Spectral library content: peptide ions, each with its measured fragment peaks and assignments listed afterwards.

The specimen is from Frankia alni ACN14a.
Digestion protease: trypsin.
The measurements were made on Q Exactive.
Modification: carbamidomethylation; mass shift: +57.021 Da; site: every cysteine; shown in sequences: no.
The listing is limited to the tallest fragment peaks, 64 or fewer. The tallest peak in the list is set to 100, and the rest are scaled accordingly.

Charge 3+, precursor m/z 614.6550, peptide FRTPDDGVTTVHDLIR
129.103	7	?
130.087	4	?
149.074	6	?
169.134	13	?
173.128	10	internal VT-CO
175.120	27	y1
185.092	12	internal TT-H2O
197.129	7	?
201.124	6	internal VT
203.103	5	internal TT
218.150	5	?
253.093	8	internal HD
260.107	11	?
262.102	4	?
287.151	9	b2-NH3
288.203	6	y2
304.177	5	b2
327.190	63	y5(2+)
376.725	15	y6(2+)
395.181	6	b7(2+)
401.286	31	y3
421.710	5	?
427.249	9	y7(2+)
430.717	9	?
444.714	8	b8(2+)
477.773	21	y8(2+)
486.236	9	b9-H2O(2+)
495.237	9	b9(2+)
510.266	7	?
515.753	17	?
516.315	45	y4
527.748	7	?
536.753	7	b10-H2O(2+)
555.816	5	y10(2+)
586.352	16	?
602.981	6	?
608.652	8	prec-H2O(3+)
617.305	15	b5
634.312	5	?
636.346	5	y5-NH3
653.373	100	y5
706.344	11	?
721.340	9	b13(2+)
732.332	33	b6
752.442	35	y6
774.384	6	?
789.354	77	b7
834.378	23	?
853.494	37	y7
860.426	22	a8
888.422	43	b8
904.466	5	?
933.453	5	?
945.447	4	?
954.538	44	y8
968.467	6	?
971.459	11	b9-H2O
989.463	9	b9
1030.502	10	?
1046.490	6	?
1072.509	15	b10-H2O
1090.509	11	b10
1161.592	10	a11
1189.583	10	b11
Conf.: very high

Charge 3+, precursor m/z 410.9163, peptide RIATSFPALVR
86.097	17	immonium L/I
104.053	4	?
110.072	5	?
112.087	2	immonium R-NH3
120.081	100	immonium F
129.102	8	?
130.065	2	?
130.086	3	?
141.102	8	internal PA-CO
147.113	6	?
158.093	3	y1-NH3
169.097	10	internal PA
175.119	18	y1
183.149	2	?
185.128	2	internal IA
185.165	4	internal LV-CO
191.118	7	?
207.113	2	internal SF-CO
213.160	2	internal LV
214.119	3	?
218.150	4	?
219.113	3	?
226.671	4	?
233.165	2	?
235.108	3	internal SF
253.165	4	b2-NH3
257.161	4	y2-NH3
260.196	3	?
270.190	3	b2
274.187	4	y2
278.184	33	y5(2+)
282.181	6	internal PAL
301.129	4	?
331.234	2	?
348.192	4	?
379.209	2	?
387.271	15	y3
390.209	16	?
414.212	2	?
424.268	3	b4-H2O
441.285	2	y4-NH3
442.281	3	b4
452.335	2	?
458.308	29	y4
467.274	2	?
480.328	6	?
485.285	4	?
489.276	3	?
494.272	2	?
501.313	9	a5
511.299	21	b5-H2O
529.310	34	b5
536.345	4	?
538.336	3	y5-NH3
555.361	53	y5
561.328	2	?
601.331	6	?
607.379	12	?
628.308	5	?
631.360	2	?
648.382	21	a6
672.370	2	?
676.378	11	b6
741.396	2	?
Conf.: very high

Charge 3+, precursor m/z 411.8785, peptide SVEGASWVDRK
86.097	13	?
87.056	5	?
101.072	3	internal GA-CO
102.055	4	immonium E
104.054	3	?
110.072	3	?
112.087	3	immonium R-NH3
114.092	8	?
120.081	4	?
129.066	2	internal GA
129.102	5	y1-H2O
130.065	8	?
131.081	3	internal AS-CO
136.076	3	?
141.066	2	internal AS-H2O
141.102	2	?
147.113	3	y1
159.077	3	internal AS
159.091	12	immonium W
159.113	100	a2
169.061	4	internal EG-H2O
169.097	2	b2-H2O
175.119	12	?
185.166	3	?
186.124	3	?
187.072	8	internal EG
187.108	16	b2
197.092	2	?
201.124	3	?
212.104	3	?
215.141	3	?
240.097	2	internal EGA-H2O
246.124	4	internal SW-CO
258.109	2	internal EGA
261.088	2	?
274.119	3	internal SW
290.144	3	?
296.197	2	?
299.137	3	?
303.214	12	y2
310.177	3	?
324.192	2	?
327.130	4	?
331.208	2	?
352.199	5	y5(2+)
365.216	3	?
389.214	4	?
395.714	8	y6(2+)
418.241	12	y3
431.231	2	y7(2+)
459.743	7	y8(2+)
462.265	2	?
495.198	4	?
506.255	2	?
515.260	16	y9-H2O(2+)
517.311	23	y4
524.265	6	y9(2+)
561.337	3	?
575.296	3	?
662.326	2	?
703.390	13	y5
790.420	12	y6
861.460	2	y7
918.482	2	y8
Conf.: very high

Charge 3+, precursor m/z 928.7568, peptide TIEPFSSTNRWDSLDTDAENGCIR
201.123	12	internal SL
211.144	12	?
215.139	38	b2
217.133	11	?
229.118	7	?
232.140	10	?
244.093	9	internal EN
258.108	7	?
280.165	8	?
310.212	6	?
344.185	9	b3
351.203	6	?
369.214	9	?
464.287	9	?
482.299	7	?
505.253	7	y4
527.282	6	?
619.298	17	y5
656.374	28	?
721.325	35	?
748.337	14	y6
792.364	17	?
819.377	30	y7
934.403	15	y8
939.431	12	?
961.468	10	?
971.477	8	?
972.479	8	?
1035.453	27	y9
1042.514	8	?
1043.520	11	?
1054.459	25	?
1055.463	36	y18(2+)
1090.493	8	?
1091.493	13	?
1098.985	28	y19(2+)
1114.558	10	?
1150.479	18	y10
1153.532	8	?
1154.528	10	?
1161.556	8	?
1162.536	12	?
1172.523	15	y20(2+)
1212.041	7	y21-H2O(2+)
1212.541	13	y21-NH3(2+)
1213.027	10	?
1220.589	7	?
1221.053	100	y21(2+)
1222.036	51	?
1228.577	10	?
1229.584	26	?
1254.575	11	?
1255.575	15	?
1276.561	13	y22-H2O(2+)
1285.576	31	y22(2+)
1350.600	13	y12
1373.637	53	?
1384.642	12	?
1385.663	16	?
1406.632	9	?
1444.675	10	?
1445.659	10	?
1545.729	11	?
1546.725	13	?
Conf.: very high

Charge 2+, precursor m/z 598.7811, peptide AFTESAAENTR
84.045	3	immonium E-H2O
84.081	4	?
86.097	4	?
102.056	4	immonium E
110.072	20	?
120.081	58	immonium F
129.102	10	?
136.076	7	?
136.087	3	?
147.112	3	?
157.097	4	?
158.093	3	y1-NH3
159.076	3	internal SA
175.119	35	y1
181.108	4	?
185.092	8	?
185.165	3	?
191.118	81	a2
192.077	7	?
203.103	21	internal TE-CO
209.103	29	?
213.087	9	internal TE-H2O
219.113	51	b2
221.128	3	internal FT-CO
224.103	6	?
231.095	21	internal TE
242.114	7	?
249.124	10	internal FT
272.173	14	?
274.153	4	?
276.166	6	y2
300.119	3	internal TES-H2O
302.151	18	b3-H2O
308.172	7	?
313.151	7	?
318.129	4	internal TES
320.160	13	b3
373.184	3	y3-NH3
390.209	13	y3
403.195	7	?
431.191	7	b4-H2O
480.721	11	y9-H2O(2+)
518.222	3	b5-H2O
519.253	24	y4
539.324	7	?
554.249	3	?
554.755	4	?
581.266	3	?
589.774	4	prec-H2O(2+)
590.290	48	y5
661.326	41	y6
727.414	6	?
730.345	3	y7-H2O
735.378	3	?
743.883	15	?
748.359	100	y7
784.915	3	?
793.421	18	?
877.400	40	y8
885.473	10	?
960.429	3	?
978.450	59	y9
988.423	4	?
1013.531	7	?
Conf.: very high

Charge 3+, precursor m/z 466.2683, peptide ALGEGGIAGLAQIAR
101.072	6	immonium Q
120.081	41	?
130.066	5	?
136.076	8	?
143.118	51	?
147.076	11	?
157.134	88	a2
158.092	7	y1-NH3
159.077	7	internal GE-CO
159.113	23	?
171.113	25	?
175.119	47	y1
185.129	35	b2
187.071	15	internal GE
187.107	13	?
187.144	7	?
197.129	7	?
200.103	20	internal AQ
219.149	7	?
228.134	8	internal GGI
229.130	6	y2-NH3
233.165	31	?
235.148	11	?
242.150	17	b3
244.092	8	internal GEG
246.156	27	y2
261.159	8	?
272.174	7	?
299.170	7	internal GGIA
301.115	7	internal GEGG
311.171	8	?
313.187	9	internal LAQ
329.193	18	?
359.240	44	y3
361.027	6	?
363.026	9	?
386.204	12	?
400.229	9	?
433.086	6	?
456.293	14	?
457.235	10	?
462.246	6	?
469.290	7	y4-H2O
470.273	16	y4-NH3
485.234	14	b6
487.299	62	y4
541.307	7	y5-NH3
553.303	6	?
558.336	100	y5
570.315	8	?
575.331	10	?
580.312	6	b7-H2O
598.321	12	b7
613.297	6	?
632.375	6	?
670.424	33	?
671.426	34	y6
690.356	13	?
698.385	7	a9
708.372	11	b9-H2O
726.377	15	b9
728.442	61	y7
761.393	20	?
799.479	49	y8
Conf.: very high